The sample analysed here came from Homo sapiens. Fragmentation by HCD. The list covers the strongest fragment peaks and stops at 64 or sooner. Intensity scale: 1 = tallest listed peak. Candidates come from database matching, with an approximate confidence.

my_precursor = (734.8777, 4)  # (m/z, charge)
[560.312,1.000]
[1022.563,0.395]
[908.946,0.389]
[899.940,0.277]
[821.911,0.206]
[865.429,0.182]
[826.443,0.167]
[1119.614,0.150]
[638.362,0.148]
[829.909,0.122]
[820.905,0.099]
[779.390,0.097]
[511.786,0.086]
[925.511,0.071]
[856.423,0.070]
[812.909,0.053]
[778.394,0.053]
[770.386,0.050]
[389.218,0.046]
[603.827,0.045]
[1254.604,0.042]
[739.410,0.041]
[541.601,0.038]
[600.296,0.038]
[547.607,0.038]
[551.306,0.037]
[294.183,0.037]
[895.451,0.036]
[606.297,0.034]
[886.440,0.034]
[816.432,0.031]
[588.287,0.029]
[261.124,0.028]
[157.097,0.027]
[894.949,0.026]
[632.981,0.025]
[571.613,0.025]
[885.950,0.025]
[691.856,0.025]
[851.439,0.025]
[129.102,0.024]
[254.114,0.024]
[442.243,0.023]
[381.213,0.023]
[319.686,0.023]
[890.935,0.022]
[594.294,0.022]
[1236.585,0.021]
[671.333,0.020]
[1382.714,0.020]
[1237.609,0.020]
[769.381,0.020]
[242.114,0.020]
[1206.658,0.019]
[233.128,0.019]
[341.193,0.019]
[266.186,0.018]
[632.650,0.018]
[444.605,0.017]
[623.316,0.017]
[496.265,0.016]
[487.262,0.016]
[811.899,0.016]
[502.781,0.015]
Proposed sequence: SSPYKPRPPQSSTGSTASPPVSTPVTGHK via the M+1 peak (90%)
Elemental formula: C127H203N37O43; Intensity explained: 79%
Assigned peaks: y1-H2O 129.102, int PY-CO 233.128, b3-H2O 254.114, int PY 261.124, int PPV 294.183, y6++ 319.686, y3 341.193, int SPPV 381.213, int PYK 389.218, y4 442.243, y10-H2O++ 502.781, y10++ 511.786, y11-H2O++ 551.306, y11++ 560.312, y12++ 603.827, b18+++ 606.297, y6 638.362, y7 739.410, b15-H2O++ 770.386, b15++ 779.390, b7 816.432, b16-H2O++ 820.905, y8 826.443, b16++ 829.909, b17-H2O++ 856.423, b17++ 865.429, y19-NH3++ 890.935, b18-H2O++ 899.940, b18++ 908.946, y9 925.511, y10 1022.563, y11 1119.614, y12 1206.658